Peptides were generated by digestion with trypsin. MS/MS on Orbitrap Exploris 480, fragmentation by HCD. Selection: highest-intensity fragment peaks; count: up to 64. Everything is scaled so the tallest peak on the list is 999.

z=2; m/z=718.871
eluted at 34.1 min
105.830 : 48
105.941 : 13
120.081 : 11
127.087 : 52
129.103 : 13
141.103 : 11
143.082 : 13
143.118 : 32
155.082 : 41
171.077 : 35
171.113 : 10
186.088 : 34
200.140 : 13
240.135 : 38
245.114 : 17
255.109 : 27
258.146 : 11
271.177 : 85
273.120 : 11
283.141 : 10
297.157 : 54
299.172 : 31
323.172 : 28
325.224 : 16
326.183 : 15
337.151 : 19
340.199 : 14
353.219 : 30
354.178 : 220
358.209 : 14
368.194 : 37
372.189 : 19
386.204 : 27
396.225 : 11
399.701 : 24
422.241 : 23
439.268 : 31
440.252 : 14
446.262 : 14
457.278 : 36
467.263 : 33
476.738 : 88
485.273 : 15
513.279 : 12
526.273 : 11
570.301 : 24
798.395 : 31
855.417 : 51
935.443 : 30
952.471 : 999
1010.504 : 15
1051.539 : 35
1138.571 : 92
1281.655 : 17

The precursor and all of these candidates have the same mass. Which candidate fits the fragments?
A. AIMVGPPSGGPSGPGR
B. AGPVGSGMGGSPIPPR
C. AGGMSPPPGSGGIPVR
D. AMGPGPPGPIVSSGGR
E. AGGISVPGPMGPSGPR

Candidate E.

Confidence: 99%
Identified fragments: 127.087 -> int(PG-CO) | 143.118 -> int(GI-CO) | 155.082 -> int(PG) | 171.113 -> int(GI) | 186.088 -> b3 | 240.135 -> int(GIS-H2O) | 258.146 -> int(GIS) | 271.177 -> a4 | 299.172 -> b4 | 358.209 -> a5 | 368.194 -> b5-H2O | 386.204 -> b5 | 399.701 -> y8++ | 457.278 -> a6 | 467.263 -> b6-H2O | 476.738 -> y10++ | 485.273 -> b6 | 513.279 -> y5 | 526.273 -> y11++ | 570.301 -> y6 | 798.395 -> y8 | 855.417 -> y9 | 935.443 -> y10-NH3 | 952.471 -> y10 | 1051.539 -> y11 | 1138.571 -> y12